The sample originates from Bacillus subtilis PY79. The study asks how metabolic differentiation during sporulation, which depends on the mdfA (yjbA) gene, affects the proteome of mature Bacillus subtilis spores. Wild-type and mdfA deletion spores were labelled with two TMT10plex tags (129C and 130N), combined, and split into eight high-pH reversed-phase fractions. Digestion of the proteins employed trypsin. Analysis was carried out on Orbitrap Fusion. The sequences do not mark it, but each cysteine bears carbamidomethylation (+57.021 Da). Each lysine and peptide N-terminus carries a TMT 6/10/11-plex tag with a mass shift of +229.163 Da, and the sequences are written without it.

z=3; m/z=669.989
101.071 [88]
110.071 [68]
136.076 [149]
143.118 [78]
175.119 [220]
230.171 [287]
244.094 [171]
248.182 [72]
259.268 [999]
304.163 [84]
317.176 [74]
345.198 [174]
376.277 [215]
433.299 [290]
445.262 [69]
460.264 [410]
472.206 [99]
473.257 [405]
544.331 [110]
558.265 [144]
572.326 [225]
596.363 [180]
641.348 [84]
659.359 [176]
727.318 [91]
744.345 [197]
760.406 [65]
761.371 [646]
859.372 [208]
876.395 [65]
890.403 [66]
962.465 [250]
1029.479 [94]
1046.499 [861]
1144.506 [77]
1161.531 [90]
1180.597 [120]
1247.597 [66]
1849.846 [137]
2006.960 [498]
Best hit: DQVSTSN[+0.9840]GLDWDRER (prob. 0.99)
Calculated monoisotopic mass: 2006.9497 Da
Backbone bonds with an ion: 12 of 14
Species: Bacillus subtilis
Observed mass: 2006.945 Da
Fragment annotation:
m/z 101.07: imm Q
m/z 175.12: y1
m/z 230.17: tag ion
m/z 304.16: y2
m/z 345.20: b1
m/z 445.26: a2
m/z 460.26: y3
m/z 473.26: b2
m/z 544.33: a3
m/z 558.27: y4-NH3
m/z 572.33: b3
m/z 641.35: b4-H2O
m/z 659.36: b4
m/z 744.35: y5-NH3
m/z 760.41: b5
m/z 761.37: y5
m/z 859.37: y6-NH3
m/z 876.40: y6
m/z 962.47: b7
m/z 1029.48: y8-NH3
m/z 1046.50: y8
m/z 1144.51: y9-NH3
m/z 1161.53: y9
m/z 1247.60: b10